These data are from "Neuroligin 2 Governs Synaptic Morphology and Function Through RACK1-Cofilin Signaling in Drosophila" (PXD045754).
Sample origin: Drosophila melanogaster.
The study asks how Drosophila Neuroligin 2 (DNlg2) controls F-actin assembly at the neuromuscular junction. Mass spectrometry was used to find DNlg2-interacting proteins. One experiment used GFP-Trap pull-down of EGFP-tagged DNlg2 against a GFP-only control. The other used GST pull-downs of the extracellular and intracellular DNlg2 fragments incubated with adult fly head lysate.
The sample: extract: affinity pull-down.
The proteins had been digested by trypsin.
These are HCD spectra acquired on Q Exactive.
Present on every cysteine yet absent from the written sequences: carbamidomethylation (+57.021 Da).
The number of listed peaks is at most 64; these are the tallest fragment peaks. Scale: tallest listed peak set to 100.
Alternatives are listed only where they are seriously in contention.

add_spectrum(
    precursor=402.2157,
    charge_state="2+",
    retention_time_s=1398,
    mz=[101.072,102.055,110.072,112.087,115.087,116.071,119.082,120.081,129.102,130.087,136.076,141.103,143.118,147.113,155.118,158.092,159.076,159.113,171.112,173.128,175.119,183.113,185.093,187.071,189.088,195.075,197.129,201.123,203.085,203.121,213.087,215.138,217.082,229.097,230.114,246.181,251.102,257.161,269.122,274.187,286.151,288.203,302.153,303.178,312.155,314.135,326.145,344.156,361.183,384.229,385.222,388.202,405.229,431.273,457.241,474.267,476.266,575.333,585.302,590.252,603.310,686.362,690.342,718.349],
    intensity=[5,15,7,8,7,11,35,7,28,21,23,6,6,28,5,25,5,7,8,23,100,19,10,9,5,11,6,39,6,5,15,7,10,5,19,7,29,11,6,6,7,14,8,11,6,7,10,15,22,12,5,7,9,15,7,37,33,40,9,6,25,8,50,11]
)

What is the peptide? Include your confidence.
LSELGER
Est. probability: 99%

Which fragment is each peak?
immonium E = 102.055, immonium R-NH3 = 112.087, internal-LG-CO = 143.118, y1-NH3 = 158.092, internal-GE-CO = 159.076, internal-LG = 171.112, a2 = 173.128, y1 = 175.119, b2-H2O = 183.113, internal-GE = 187.071, internal-SE-CO = 189.088, b2 = 201.123, internal-SE = 217.082, y2-H2O = 286.151, b3-H2O = 312.155, y3-NH3 = 344.156, y3 = 361.183, y4-NH3 = 457.241, y4 = 474.267, y5-H2O = 585.302, y5 = 603.310, y6 = 690.342

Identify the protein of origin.
Synaptobrevin (Syb, P18489), residues 76 to 82.

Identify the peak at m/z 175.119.
The signal at m/z 175.119 is annotated y1: the last residue (R), charge 1+.

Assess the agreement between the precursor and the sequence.
Error -2.0 ppm vs. calculated m/z 402.2165.